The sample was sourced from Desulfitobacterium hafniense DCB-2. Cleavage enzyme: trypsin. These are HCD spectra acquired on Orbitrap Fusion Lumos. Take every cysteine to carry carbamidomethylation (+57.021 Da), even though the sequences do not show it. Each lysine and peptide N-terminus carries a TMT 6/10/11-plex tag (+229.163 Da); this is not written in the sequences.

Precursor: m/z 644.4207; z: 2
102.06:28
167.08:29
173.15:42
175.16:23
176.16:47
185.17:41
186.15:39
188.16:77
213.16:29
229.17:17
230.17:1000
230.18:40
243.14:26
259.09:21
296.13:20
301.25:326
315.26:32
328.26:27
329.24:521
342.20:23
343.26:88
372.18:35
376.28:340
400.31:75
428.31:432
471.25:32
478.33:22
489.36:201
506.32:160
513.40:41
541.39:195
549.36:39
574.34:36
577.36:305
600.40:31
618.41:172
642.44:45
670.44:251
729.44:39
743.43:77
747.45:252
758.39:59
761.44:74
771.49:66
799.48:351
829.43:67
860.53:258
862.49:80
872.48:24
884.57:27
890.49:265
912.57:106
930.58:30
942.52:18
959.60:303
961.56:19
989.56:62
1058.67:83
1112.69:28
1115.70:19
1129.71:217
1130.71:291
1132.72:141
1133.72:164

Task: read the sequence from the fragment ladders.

The precursor's neutral mass is 1286.827 Da, given m/z 644.4207 and charge 2+.

y series from the C-terminal end, starting value H2O + H+ (19.018):
y1 376.28: +357.26 = K(+229.16)
y2 489.36: +113.08 = L/I
y3 618.41: +129.05 = E
y4 747.45: +129.04 = E
y5 860.53: +113.08 = L/I
y6 959.60: +99.07 = V
From the final y ion to the whole peptide (MH+): 328.23 = V with the terminal +229.16

b ions: N-terminus first, starting mass one proton (1.007):
b1 329.24: +328.23 = V with the terminal +229.16
b2 428.31: +99.07 = V
b3 541.39: +113.08 = L/I
b4 670.44: +129.05 = E
b5 799.48: +129.04 = E
b6 912.57: +113.09 = L/I
From the final b ion to the full peptide (MH+, water subtracted): 357.25 = K(+229.16)

The peptide matched here is VVIEEIK; its mass is calculated as 1286.822 Da. The steps do not tell L from I, so the letters chosen there are not shown by the ladders.

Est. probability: 99%
Marked peaks:
mz,ion
376.28,y1+
489.36,y2+
618.41,y3+
747.45,y4+
860.53,y5+
959.60,y6+
329.24,b1+
428.31,b2+
541.39,b3+
670.44,b4+
799.48,b5+
912.57,b6+
600.40,y3-H2O+
729.44,y4-H2O+
301.25,a1+
400.31,a2+
513.40,a3+
642.44,a4+
771.49,a5+
884.57,a6+
185.17,int(VI-CO)
213.16,int(VI)
243.14,int(IE)
259.09,int(EE)
342.20,int(VIE)
372.18,int(IEE)
471.25,int(VIEE)
102.06,imm(E)
230.17,tag ion